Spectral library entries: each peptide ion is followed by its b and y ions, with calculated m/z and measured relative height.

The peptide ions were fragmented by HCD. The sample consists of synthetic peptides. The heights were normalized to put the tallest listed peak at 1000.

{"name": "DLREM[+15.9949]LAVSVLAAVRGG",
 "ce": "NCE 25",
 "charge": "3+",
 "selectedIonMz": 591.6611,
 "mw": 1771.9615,
 "msms": {"133.061": [28, "y2"],"229.118": [59, "b2"],"289.162": [87, "y3"],"322.198": [160, "y7²⁺"],"387.694": [73, "b6²⁺"],"388.230": [269, "y4"],"423.213": [233, "b7²⁺"],"459.267": [572, "y5"],"472.747": [215, "b8²⁺"],"516.263": [292, "b9²⁺"],"530.305": [1000, "y6"],"565.797": [215, "b10²⁺"],"622.339": [309, "b11²⁺"],"643.389": [657, "y7"],"657.858": [245, "b12²⁺"],"693.376": [114, "b13²⁺"],"742.457": [77, "y8"],"774.381": [49, "b6"],"829.475": [212, "y16²⁺"],"829.489": [212, "y9"],"845.419": [141, "b7"],"928.557": [52, "y10"],"944.487": [147, "b8"],"1031.519": [112, "b9"],"1130.587": [176, "b10"]}}

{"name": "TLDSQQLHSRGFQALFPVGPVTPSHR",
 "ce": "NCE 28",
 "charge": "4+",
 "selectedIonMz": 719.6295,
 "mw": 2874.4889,
 "msms": {"175.119": [132, "y1"],"215.139": [78, "b2"],"248.635": [61, "y4²⁺"],"397.219": [241, "y7²⁺"],"399.210": [37, "y3"],"425.730": [265, "y8²⁺"],"496.263": [435, "y4"],"523.791": [265, "y10²⁺"],"523.930": [46, "b14³⁺"],"597.310": [452, "y5"],"673.315": [36, "b6"],"696.379": [159, "y6"],"697.373": [91, "y19³⁺"],"749.873": [204, "b13²⁺"],"785.392": [759, "b14²⁺"],"786.399": [208, "b7"],"793.432": [332, "y7"],"820.440": [38, "y22³⁺"],"841.934": [968, "b15²⁺"],"850.453": [668, "y8"],"855.447": [59, "b24³⁺"],"915.468": [1000, "b16²⁺"],"923.458": [76, "b8"],"949.521": [130, "y9"],"963.995": [80, "b17²⁺"],"1013.529": [167, "b18²⁺"],"1042.040": [154, "b19²⁺"],"1046.574": [175, "y10"],"1370.681": [33, "b12"]}}

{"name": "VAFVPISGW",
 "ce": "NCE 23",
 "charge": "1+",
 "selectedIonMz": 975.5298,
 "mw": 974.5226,
 "msms": {"171.113": [1, "b2"],"205.097": [3, "y1"],"262.119": [1, "y2"],"318.181": [66, "b3"],"349.151": [20, "y3"],"417.250": [89, "b4"],"462.235": [3, "y4"],"514.302": [31, "b5"],"559.287": [1000, "y5"],"627.386": [82, "b6"],"658.356": [64, "y6"],"714.419": [67, "b7"],"771.440": [69, "b8"],"805.424": [32, "y7"],"876.461": [3, "y8"]}}

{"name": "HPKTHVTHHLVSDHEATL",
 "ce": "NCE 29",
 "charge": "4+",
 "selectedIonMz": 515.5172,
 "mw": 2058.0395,
 "msms": {"132.102": [652, "y1"],"233.150": [797, "y2"],"235.119": [240, "b2"],"301.164": [164, "b5²⁺"],"359.190": [481, "b9³⁺"],"396.884": [329, "b10³⁺"],"401.222": [192, "b7²⁺"],"433.229": [341, "y4"],"464.262": [196, "b4"],"469.751": [709, "b8²⁺"],"497.260": [373, "b13³⁺"],"538.281": [811, "b9²⁺"],"542.946": [817, "b14³⁺"],"561.283": [269, "y10²⁺"],"585.961": [1000, "b15³⁺"],"609.640": [796, "b16³⁺"],"641.334": [435, "y17³⁺"],"643.322": [231, "b17³⁺"],"745.387": [530, "b13²⁺"],"772.347": [341, "y7"],"801.437": [208, "b7"],"871.416": [396, "y8"]}}

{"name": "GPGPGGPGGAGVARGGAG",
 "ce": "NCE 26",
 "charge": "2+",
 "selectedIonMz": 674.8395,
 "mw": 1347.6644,
 "msms": {"147.076": [5, "y2"],"155.081": [110, "b2"],"212.103": [82, "b3"],"261.119": [7, "y4"],"309.156": [46, "b4"],"366.177": [168, "b5"],"417.220": [40, "y5"],"423.199": [307, "b6"],"463.744": [88, "y12²⁺"],"488.258": [104, "y6"],"492.254": [45, "y13²⁺"],"520.251": [15, "b7"],"520.765": [12, "y14²⁺"],"544.783": [80, "b14²⁺"],"569.292": [1000, "y15²⁺"],"573.294": [28, "b15²⁺"],"577.273": [29, "b8"],"587.326": [28, "y7"],"597.802": [597, "y16²⁺"],"601.805": [46, "b16²⁺"],"634.294": [23, "b9"],"637.323": [140, "b17²⁺"],"644.347": [161, "y8"],"646.329": [305, "y17²⁺"],"705.331": [39, "b10"],"715.385": [80, "y9"],"762.353": [11, "b11"],"772.406": [95, "y10"],"829.427": [64, "y11"],"861.421": [25, "b12"],"926.480": [488, "y12"],"932.458": [14, "b13"],"983.502": [181, "y13"],"1040.523": [96, "y14"],"1137.576": [56, "y15"],"1194.597": [199, "y16"]}}

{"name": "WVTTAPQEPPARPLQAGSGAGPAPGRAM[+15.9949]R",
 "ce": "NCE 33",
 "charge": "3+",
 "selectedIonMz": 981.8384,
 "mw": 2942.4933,
 "msms": {"175.119": [283, "y1"],"286.155": [1000, "b2"],"387.203": [405, "b3"],"464.743": [61, "y9²⁺"],"488.250": [103, "b4"],"559.287": [259, "b5"],"774.404": [857, "y7"],"784.399": [63, "b7"],"805.415": [99, "y17²⁺"],"913.441": [149, "b8"],"967.510": [198, "y20²⁺"],"999.515": [67, "y10"],"1008.518": [150, "b20²⁺"],"1016.037": [628, "y21²⁺"],"1080.558": [99, "y22²⁺"],"1144.588": [72, "y23²⁺"],"1193.114": [963, "y24²⁺"],"1228.632": [94, "y25²⁺"],"1271.627": [100, "y14"],"1276.162": [84, "b26²⁺"],"1279.156": [109, "y26²⁺"]}}

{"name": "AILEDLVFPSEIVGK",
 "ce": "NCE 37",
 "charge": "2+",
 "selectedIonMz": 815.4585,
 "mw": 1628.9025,
 "msms": {"147.113": [112, "y1"],"185.128": [752, "b2"],"204.134": [248, "y2"],"298.213": [336, "b3"],"303.203": [349, "y3"],"416.287": [182, "y4"],"542.282": [187, "b5"],"545.329": [64, "y5"],"632.361": [70, "y6"],"655.366": [71, "b6"],"729.414": [1000, "y7"],"876.483": [718, "y8"],"975.551": [266, "y9"],"1203.662": [98, "y11"]}}

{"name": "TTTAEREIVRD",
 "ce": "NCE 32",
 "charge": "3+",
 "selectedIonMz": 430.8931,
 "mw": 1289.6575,
 "msms": {"134.045": [34, "y1"],"203.103": [83, "b2"],"290.146": [16, "y2"],"389.214": [35, "y3"],"394.225": [61, "y6²⁺"],"458.746": [60, "y7²⁺"],"494.265": [266, "y8²⁺"],"502.298": [26, "y4"],"544.788": [1000, "y9²⁺"],"595.312": [328, "y10²⁺"],"631.341": [32, "y5"]}}

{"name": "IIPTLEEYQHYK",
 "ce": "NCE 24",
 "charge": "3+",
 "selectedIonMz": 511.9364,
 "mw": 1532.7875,
 "msms": {"147.113": [9, "y1"],"227.175": [118, "b2"],"310.176": [20, "y2"],"369.682": [3, "y5²⁺"],"434.203": [2, "y6²⁺"],"447.235": [17, "y3"],"498.725": [3, "y7²⁺"],"555.267": [28, "y8²⁺"],"575.294": [9, "y4"],"605.791": [38, "y9²⁺"],"654.317": [1000, "y10²⁺"],"710.859": [19, "y11²⁺"],"738.357": [15, "y5"],"867.400": [20, "y6"],"996.442": [29, "y7"],"1109.526": [29, "y8"],"1210.574": [11, "y9"]}}

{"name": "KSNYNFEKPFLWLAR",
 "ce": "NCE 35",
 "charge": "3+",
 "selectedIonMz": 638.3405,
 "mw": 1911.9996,
 "msms": {"175.119": [220, "y1"],"216.134": [41, "b2"],"246.156": [92, "y2"],"304.145": [5, "b5²⁺"],"329.705": [5, "y5²⁺"],"330.177": [34, "b3"],"359.240": [163, "y3"],"403.240": [4, "y6²⁺"],"442.201": [4, "b7²⁺"],"451.766": [226, "y7²⁺"],"493.241": [54, "b4"],"506.248": [5, "b8²⁺"],"515.813": [58, "y8²⁺"],"545.319": [448, "y4"],"554.775": [21, "b9²⁺"],"607.283": [65, "b5"],"628.309": [10, "b10²⁺"],"653.869": [18, "y10²⁺"],"658.404": [429, "y5"],"684.851": [8, "b11²⁺"],"710.890": [31, "y11²⁺"],"754.352": [68, "b6"],"792.422": [26, "y12²⁺"],"805.472": [304, "y6"],"834.433": [5, "b13²⁺"],"849.444": [24, "y13²⁺"],"883.394": [114, "b7"],"892.960": [90, "y14²⁺"],"902.525": [1000, "y7"],"1011.489": [61, "b8"],"1030.620": [92, "y8"],"1159.662": [50, "y9"],"1306.731": [10, "y10"]}}

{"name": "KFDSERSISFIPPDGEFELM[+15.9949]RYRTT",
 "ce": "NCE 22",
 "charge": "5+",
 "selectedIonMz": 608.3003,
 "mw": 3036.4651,
 "msms": {"120.066": [28, "y1"],"221.113": [5, "y2"],"391.198": [8, "b3"],"478.753": [10, "y7²⁺"],"482.248": [8, "b8²⁺"],"525.764": [59, "b9²⁺"],"543.274": [16, "y8²⁺"],"544.256": [46, "y13³⁺"],"576.607": [1000, "y14³⁺"],"599.299": [545, "b10²⁺"],"616.808": [46, "y9²⁺"],"655.841": [652, "b11²⁺"],"681.330": [14, "y10²⁺"],"704.367": [18, "b12²⁺"],"709.840": [92, "y11²⁺"],"767.354": [93, "y12²⁺"],"815.880": [417, "y13²⁺"],"833.406": [16, "b21³⁺"],"864.406": [197, "y14²⁺"],"903.439": [9, "b16²⁺"],"1050.521": [7, "b9"],"1197.590": [32, "b10"]}}

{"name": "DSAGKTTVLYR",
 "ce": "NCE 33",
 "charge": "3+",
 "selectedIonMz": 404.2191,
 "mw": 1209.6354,
 "msms": {"175.119": [1000, "y1"],"203.066": [96, "b2"],"338.182": [393, "y2"],"440.766": [44, "y7²⁺"],"451.266": [715, "y3"],"548.311": [117, "y10²⁺"],"550.335": [258, "y4"],"651.382": [309, "y5"],"752.430": [540, "y6"]}}

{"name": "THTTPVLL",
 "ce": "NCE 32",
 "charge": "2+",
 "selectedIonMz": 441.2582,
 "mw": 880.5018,
 "msms": {"132.102": [897, "y1"],"239.114": [1000, "b2"],"245.186": [547, "y2"],"269.635": [79, "b5²⁺"],"340.162": [443, "b3"],"441.209": [975, "b4"],"441.307": [42, "y4"],"538.262": [150, "b5"],"637.330": [886, "b6"],"750.414": [96, "b7"]}}